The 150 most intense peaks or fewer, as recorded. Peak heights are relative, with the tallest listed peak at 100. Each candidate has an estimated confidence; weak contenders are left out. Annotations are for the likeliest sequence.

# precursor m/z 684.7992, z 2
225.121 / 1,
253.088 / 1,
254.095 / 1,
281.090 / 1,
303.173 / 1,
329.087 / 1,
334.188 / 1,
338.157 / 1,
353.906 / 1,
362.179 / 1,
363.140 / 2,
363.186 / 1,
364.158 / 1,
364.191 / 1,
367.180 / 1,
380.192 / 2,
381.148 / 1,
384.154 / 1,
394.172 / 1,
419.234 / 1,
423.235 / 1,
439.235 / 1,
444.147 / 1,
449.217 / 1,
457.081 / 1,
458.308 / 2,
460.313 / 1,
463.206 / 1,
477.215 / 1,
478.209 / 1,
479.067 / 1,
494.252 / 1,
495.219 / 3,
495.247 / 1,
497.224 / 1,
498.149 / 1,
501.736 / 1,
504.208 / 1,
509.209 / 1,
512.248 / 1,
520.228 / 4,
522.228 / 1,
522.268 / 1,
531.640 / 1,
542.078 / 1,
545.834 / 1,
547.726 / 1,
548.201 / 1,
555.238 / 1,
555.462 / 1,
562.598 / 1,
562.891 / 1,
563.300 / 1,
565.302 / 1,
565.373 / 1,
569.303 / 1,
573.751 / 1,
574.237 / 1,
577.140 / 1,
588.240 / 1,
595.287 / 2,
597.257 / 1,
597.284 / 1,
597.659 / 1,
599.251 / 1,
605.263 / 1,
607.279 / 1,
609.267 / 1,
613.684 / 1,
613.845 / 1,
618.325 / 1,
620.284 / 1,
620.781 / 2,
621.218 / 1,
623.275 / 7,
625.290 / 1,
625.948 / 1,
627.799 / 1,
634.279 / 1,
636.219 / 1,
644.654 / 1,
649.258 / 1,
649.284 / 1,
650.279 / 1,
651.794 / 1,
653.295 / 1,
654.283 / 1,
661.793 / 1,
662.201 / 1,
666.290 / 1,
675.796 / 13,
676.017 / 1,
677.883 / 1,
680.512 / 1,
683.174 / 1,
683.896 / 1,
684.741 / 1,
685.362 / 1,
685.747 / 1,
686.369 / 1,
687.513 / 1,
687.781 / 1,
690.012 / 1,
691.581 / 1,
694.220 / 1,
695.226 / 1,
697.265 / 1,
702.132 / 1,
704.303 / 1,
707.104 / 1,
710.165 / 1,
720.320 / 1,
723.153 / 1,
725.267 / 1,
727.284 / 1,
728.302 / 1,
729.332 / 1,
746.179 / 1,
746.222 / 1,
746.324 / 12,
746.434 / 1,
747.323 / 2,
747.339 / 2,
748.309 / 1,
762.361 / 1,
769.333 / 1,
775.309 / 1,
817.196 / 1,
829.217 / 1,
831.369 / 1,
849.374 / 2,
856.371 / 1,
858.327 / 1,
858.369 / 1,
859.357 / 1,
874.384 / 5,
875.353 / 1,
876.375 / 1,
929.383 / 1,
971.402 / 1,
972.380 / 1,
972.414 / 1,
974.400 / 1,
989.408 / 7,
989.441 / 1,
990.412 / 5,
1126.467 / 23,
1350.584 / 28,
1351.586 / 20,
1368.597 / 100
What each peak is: y2 +QR = 303.173, y3 +C[Carbamidomethyl] = 463.206, y4 +G = 520.228, y6 +PE = 746.324, y7 +Q = 874.384, y8 +D = 989.408, y9 +H = 1126.467, y10++ +I = 620.284, b3 +EIH = 380.192, b4 +D = 495.219, b5 +Q = 623.275, b7 +PE = 849.374, y7-H2O = 856.371, y8-H2O = 971.402, y8-NH3 = 972.380, b2-H2O = 225.121, b3-H2O = 362.179, b5-H2O = 605.263, b7-H2O = 831.369, precursor-H2O++ = 675.796, precursor = 1368.597, b3-H2O 13C = 363.186, y6 13C = 747.323, y8-H2O 13C = 972.414, y8 13C = 990.412
Sequences that fit:
1. EIHDQPEGC[Carbamidomethyl]QR [0.99]
Modified residues: carbamidomethylation on C9; Mass error: -3.6 ppm; Cleavages seen: 8 of 10; From protein: Glutamine--fructose-6-phosphate aminotransferase [isomerizing] (glmS, Q9ABV2); Protein positions: 255-265; Precursor neutral mass: 1367.584 Da; Order taken from the database: P6-E7, Q10-R11

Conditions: The sample under study is from Caulobacter vibrioides NA1000. Sample details: strain: NA1000; medium: PYE. Proteins were proteolysed with trypsin. Tandem mass spectra were obtained on timsTOF Pro.